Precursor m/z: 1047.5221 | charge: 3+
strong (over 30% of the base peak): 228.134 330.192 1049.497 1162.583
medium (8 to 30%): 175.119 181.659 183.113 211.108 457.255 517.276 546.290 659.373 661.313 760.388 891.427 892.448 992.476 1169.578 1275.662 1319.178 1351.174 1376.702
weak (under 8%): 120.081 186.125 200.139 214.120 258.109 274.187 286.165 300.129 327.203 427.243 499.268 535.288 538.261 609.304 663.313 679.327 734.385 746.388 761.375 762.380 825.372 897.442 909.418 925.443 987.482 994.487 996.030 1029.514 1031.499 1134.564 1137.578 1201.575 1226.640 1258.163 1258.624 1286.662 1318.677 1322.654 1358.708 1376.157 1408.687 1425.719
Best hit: LNVNGGAIAM(ox)GHPLGATGAM(ox)ILGTMVDELER - 90%
Monoisotopic mass: 3139.5464 Da | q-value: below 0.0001 | Precursor neutral mass: 3139.544 Da | Stretches of unproven order: L1-N2, N4-I8, A9-M20, E28-E30
Annotation:
mz,ion
175.119,y1 +R
546.290,y4 +ELE
661.313,y5 +D
760.388,y6 +V
891.427,y7 +M
992.476,y8 +T
1049.497,y9 +G
1162.583,y10 +L
1275.662,y11 +I
1201.575,y23(2+)
228.134,b2 +LN
327.203,b3 +V
1031.499,y9-H2O
1258.624,y11-NH3
1358.708,y12-CH4SO
1169.578,y23-CH4SO(2+)
211.108,b2-NH3
538.261,b6-NH3
609.304,b7-NH3
200.139,a2
186.125,internal-NV-CO
214.120,internal-NV
300.129,internal-NGGA

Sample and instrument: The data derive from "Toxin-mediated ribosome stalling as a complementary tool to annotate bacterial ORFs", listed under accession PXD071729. Species: Mycobacterium tuberculosis H37Rv. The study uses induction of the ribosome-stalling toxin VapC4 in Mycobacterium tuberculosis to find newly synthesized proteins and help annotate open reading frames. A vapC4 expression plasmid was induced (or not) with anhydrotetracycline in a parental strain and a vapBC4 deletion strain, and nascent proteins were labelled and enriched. Proteolysis: trypsin. The instrument used was Orbitrap Eclipse.